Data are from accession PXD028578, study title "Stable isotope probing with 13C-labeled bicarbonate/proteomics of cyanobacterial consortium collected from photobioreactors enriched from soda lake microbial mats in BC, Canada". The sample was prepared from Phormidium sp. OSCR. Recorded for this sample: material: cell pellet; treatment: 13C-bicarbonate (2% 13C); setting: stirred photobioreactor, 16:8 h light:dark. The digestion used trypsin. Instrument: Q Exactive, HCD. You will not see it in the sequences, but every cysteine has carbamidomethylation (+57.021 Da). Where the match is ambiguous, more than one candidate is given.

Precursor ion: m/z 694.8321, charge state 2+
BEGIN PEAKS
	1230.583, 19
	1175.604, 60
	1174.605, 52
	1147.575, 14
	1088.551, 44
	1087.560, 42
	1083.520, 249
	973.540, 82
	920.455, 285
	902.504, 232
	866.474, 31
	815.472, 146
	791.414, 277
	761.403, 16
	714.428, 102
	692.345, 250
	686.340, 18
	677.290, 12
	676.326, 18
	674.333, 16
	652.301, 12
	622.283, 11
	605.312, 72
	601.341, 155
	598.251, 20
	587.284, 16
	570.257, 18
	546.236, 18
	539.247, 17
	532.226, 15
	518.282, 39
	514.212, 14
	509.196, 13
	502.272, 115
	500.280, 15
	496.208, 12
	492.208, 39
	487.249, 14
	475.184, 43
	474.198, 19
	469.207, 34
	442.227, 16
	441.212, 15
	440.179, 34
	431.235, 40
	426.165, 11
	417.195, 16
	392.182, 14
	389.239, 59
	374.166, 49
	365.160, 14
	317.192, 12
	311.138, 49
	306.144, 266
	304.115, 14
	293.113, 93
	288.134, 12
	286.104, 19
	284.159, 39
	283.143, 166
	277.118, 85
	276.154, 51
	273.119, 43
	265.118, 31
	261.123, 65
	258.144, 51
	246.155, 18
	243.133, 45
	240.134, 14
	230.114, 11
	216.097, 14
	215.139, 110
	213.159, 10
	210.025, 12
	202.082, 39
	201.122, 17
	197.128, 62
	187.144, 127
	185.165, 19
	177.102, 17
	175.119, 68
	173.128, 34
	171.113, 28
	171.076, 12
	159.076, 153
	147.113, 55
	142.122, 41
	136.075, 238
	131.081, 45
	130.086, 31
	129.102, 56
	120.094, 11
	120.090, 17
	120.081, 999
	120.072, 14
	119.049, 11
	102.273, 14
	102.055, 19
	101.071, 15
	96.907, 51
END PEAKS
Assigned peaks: 147.113 [y1], 276.154 [y2], 389.239 [y3], 518.282 [y4], 605.312 [y5], 692.345 [y6], 791.414 [y7], 920.455 [y8], 1083.520 [y9], 1230.583 [y10], 159.076 [b2], 306.144 [b3], 469.207 [b4], 598.251 [b5], 129.102 [y1-H2O], 130.086 [y1-NH3], 258.144 [y2-H2O], 674.333 [y6-H2O], 288.134 [b3-H2O], 131.081 [a2], 441.212 [a4], 570.257 [a5], 215.139 [internal EI-CO], 243.133 [internal EI], 265.118 [internal YE-CO], 283.143 [internal FY-CO], 286.104 [internal SSE-H2O], 293.113 [internal YE], 304.115 [internal SSE], 311.138 [internal FY], 392.182 [internal YEV], 417.195 [internal SSEI], 440.179 [internal FYE], 539.247 [internal FYEV], 102.055 [imm(E)], 120.081 [imm(F)], 136.075 [imm(Y)]
Assignment: TGFYEVSSEIEK, 99%
Mods: none | Elemental formula: C62H93N13O23 | Monoisotopic mass: 1387.6507 Da | Bonds covered: 10 of 11 | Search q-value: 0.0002 | Order not shown by the fragments: T1-G2